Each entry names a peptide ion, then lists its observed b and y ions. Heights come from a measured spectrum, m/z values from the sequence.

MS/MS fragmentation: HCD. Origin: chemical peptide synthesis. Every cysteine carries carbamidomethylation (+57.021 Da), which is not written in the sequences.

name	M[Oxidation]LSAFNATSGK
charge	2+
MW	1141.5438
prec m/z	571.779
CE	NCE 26
[147.113,0.010] "y1"
[204.134,0.030] "y2"
[261.127,0.460] "b2"
[291.166,0.070] "y3"
[348.159,0.110] "b3"
[362.685,0.010] "y7^2+"
[392.214,0.080] "y4"
[419.196,0.030] "b4"
[463.251,0.060] "y5"
[566.264,0.020] "b5"
[577.294,0.140] "y6"
[724.362,0.210] "y7"
[751.344,0.010] "b7"
[795.400,0.310] "y8"
[882.432,1.000] "y9"
[995.516,0.080] "y10"
$$$$

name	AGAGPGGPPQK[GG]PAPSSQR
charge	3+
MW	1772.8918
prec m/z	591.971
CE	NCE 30
[129.066,0.070] "b2"
[175.119,0.030] "y1"
[200.103,0.050] "b3"
[257.124,0.080] "b4"
[287.651,0.100] "y5^2+"
[323.169,0.020] "y6^2+"
[354.177,0.020] "b5"
[371.696,0.130] "y7^2+"
[468.220,0.040] "b7"
[477.242,0.050] "y4"
[492.765,0.100] "y8^2+"
[516.765,0.060] "b11^2+"
[574.294,0.480] "y5"
[600.810,0.020] "b13^2+"
[605.320,0.030] "y10^2+"
[645.331,0.100] "y6"
[653.847,0.280] "y11^2+"
[662.326,0.030] "b9"
[682.357,0.080] "y12^2+"
[710.868,0.050] "y13^2+"
[736.368,0.010] "b16^2+"
[742.384,1.000] "y7"
[759.395,0.290] "y14^2+"
[787.905,0.160] "y15^2+"
[790.384,0.090] "b10"
[823.424,0.040] "y16^2+"
[851.935,0.020] "y17^2+"
[984.522,0.040] "y8"
[1032.522,0.060] "b11"
[1209.633,0.020] "y10"
$$$$

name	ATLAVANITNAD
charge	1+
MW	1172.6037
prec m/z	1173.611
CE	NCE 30
[286.176,0.360] "b3"
[319.125,0.060] "y3"
[357.213,1.000] "b4"
[420.173,0.170] "y4"
[456.282,0.530] "b5"
[527.319,0.280] "b6"
[641.362,0.270] "b7"
[754.446,0.530] "b8"
[855.493,0.080] "b9"
[1040.573,0.190] "b11"
$$$$

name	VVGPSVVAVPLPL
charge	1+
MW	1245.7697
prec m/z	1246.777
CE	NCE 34
[132.102,0.020] "y1"
[199.144,0.130] "b2"
[229.155,1.000] "y2"
[256.166,0.100] "b3"
[342.239,0.040] "y3"
[439.292,0.080] "y4"
[440.250,0.220] "b5"
[539.319,0.260] "b6"
[638.387,0.160] "b7"
[709.424,0.090] "b8"
$$$$

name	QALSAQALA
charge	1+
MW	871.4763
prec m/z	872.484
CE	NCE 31
[200.103,0.860] "b2"
[313.187,1.000] "b3"
[400.219,0.210] "b4"
[471.256,0.720] "b5"
[599.315,0.290] "b6"
[670.352,0.610] "b7"
$$$$

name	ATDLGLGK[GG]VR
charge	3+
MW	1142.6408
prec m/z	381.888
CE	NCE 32
[173.092,0.130] "b2"
[175.119,0.240] "y1"
[258.666,0.090] "y3^2+"
[274.187,0.180] "y2"
[287.177,0.040] "y4^2+"
[288.119,0.070] "b3"
[343.719,0.060] "y5^2+"
[372.230,0.020] "y6^2+"
[428.772,0.010] "y7^2+"
[458.225,0.020] "b5"
[486.285,0.030] "y8^2+"
[516.325,0.340] "y3"
[573.347,1.000] "y4"
[686.431,0.300] "y5"
[743.452,0.790] "y6"
[856.536,0.080] "y7"
[971.563,0.010] "y8"
$$$$